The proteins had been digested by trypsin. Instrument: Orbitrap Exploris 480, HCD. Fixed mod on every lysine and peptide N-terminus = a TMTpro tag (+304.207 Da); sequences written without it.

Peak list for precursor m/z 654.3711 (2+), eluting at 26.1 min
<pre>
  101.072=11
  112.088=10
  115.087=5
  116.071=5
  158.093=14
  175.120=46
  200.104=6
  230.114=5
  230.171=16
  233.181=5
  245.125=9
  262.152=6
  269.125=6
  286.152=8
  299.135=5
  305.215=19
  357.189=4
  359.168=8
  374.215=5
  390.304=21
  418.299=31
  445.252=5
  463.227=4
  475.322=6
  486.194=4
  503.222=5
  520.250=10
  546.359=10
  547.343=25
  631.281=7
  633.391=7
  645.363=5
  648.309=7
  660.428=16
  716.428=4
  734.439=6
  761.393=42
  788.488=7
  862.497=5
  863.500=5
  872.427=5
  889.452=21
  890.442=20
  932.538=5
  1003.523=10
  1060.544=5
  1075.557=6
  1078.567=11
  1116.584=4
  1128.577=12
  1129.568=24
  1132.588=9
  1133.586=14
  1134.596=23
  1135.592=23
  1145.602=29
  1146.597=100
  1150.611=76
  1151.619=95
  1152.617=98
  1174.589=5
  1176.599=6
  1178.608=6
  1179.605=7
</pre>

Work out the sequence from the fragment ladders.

From precursor m/z 654.3711 and charge 2+, the neutral mass comes to 1306.728 Da.

Series: y; read from: C-terminus; start: water plus a proton (19.018):
y1 175.120: +156.102 = R
y2 262.152: +87.032 = S
y4 463.227: +201.075 = a gap (could be N + S, in either order)
y5 520.250: +57.023 = G
y6 648.309: +128.059 = Q
y7 761.393: +113.084 = L/I
y8 890.442: +129.049 = E
Remaining mass between the last y ion and MH+: 417.29 = L/I with the terminal +304.21

The b-ion series, read from the N-terminus, with a start of 1.007 (one proton):
b1 418.299: +417.292 = L/I with the terminal +304.21
b2 547.343: +129.044 = E
b3 660.428: +113.085 = L/I
b4 788.488: +128.060 = Q
b6 932.538: +144.050 = a gap (could be G + S, in either order)
MH+ - H2O - last b ion: 357.19 = unidentified residues

Joining the ladders at b 932.538 and y 463.227: 87.02 = S
Joining the ladders at b 932.538 and y 262.152: 114.05 = N

Calculated mass 1306.717 Da; matched peptide LELQGSNSR. Caveat: nothing in these steps tells L from I.

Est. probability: 99%
Peak identities: 101.072 Q immonium, 112.088 R-NH3 immonium, 158.093 y1-NH3, 175.120 y1, 245.125 y2-NH3, 262.152 y2, 305.215 whole tag, 359.168 y3-NH3, 390.304 a1, 418.299 b1, 463.227 y4, 503.222 y5-NH3, 520.250 y5, 547.343 b2, 631.281 y6-NH3, 645.363 precursor-H2O²⁺, 648.309 y6, 660.428 b3, 761.393 y7, 788.488 b4, 872.427 y8-H2O, 890.442 y8, 932.538 b6, 1116.584 b8-NH3
Probably mixed in: IGASTQAAQR (2+), giving 374.215 y3, 445.252 y4, 475.322 b2, 546.359 b3, 633.391 b4, 734.439 b5, 862.497 b6, 889.452 y9